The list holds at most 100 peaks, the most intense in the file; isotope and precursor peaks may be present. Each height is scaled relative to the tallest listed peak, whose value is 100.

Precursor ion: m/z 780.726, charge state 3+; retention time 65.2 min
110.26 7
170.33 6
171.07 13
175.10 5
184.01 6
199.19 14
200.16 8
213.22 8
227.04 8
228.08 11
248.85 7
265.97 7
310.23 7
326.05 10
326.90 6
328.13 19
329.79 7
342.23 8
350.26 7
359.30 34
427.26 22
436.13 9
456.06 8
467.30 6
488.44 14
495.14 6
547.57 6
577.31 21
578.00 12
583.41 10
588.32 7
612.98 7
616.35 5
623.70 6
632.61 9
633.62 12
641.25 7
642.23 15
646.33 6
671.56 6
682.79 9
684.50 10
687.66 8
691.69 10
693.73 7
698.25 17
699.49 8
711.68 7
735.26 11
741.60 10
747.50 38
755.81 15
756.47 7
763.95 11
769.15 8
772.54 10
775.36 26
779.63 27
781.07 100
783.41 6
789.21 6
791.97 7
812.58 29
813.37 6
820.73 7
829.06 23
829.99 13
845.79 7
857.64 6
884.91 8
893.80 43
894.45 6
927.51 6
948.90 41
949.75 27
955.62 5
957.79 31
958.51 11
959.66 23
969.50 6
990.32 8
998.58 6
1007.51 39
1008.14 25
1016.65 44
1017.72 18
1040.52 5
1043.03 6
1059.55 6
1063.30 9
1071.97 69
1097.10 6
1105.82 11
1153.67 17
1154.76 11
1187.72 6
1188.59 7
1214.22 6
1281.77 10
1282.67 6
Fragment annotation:
ion	m/z
y1 +R	175.10
y3 +PS	359.30
y4 +E	488.44
y8	812.58
y9 +F	959.66
y10 +G	1016.65
y11 +H	1153.67
y11^2+	577.31
y12 +Q	1281.77
y15^2+ +VYL	829.06
y16^2+ +E	893.80
y17^2+ +Q	957.79
y18^2+ +V	1007.51
y19^2+ +E	1071.97
y20^3+ +P	747.50
b2 +TP	199.19
b3 +E	328.13
b4 +V	427.26
b6 +QE	684.50
b7 +V	783.41
b9 +YL	1059.55
b10 +Q	1187.72
b12^2+ +HG	691.69
y5-H2O	583.41
b3-H2O	310.23
y13^2+ or y6	698.25
H immonium	110.26
y10 iso1	1017.72
y11 iso1	1154.76
y12 iso1	1282.67
Peptide: TPEVQEVYLQHGFGGPLEPSR (confidence 0.99)
Formula: C105H158N28O33
Theoretical neutral mass: 2339.1546 Da
Matched intensity: 45%
Protein match: BLUF domain-containing protein (KEC54_00355, A0AAX3WHP2)
Position in protein: 102-122
Protein's organism: Methylorubrum extorquens

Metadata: Source organism: Methylorubrum extorquens PA1. Recorded for this sample: strain: PA1; material: bacterial cells. Protease: trypsin. Instrument used: Orbitrap Fusion. Fragmentation used: HCD. The fragment scans are low resolution (about ±0.5 m/z).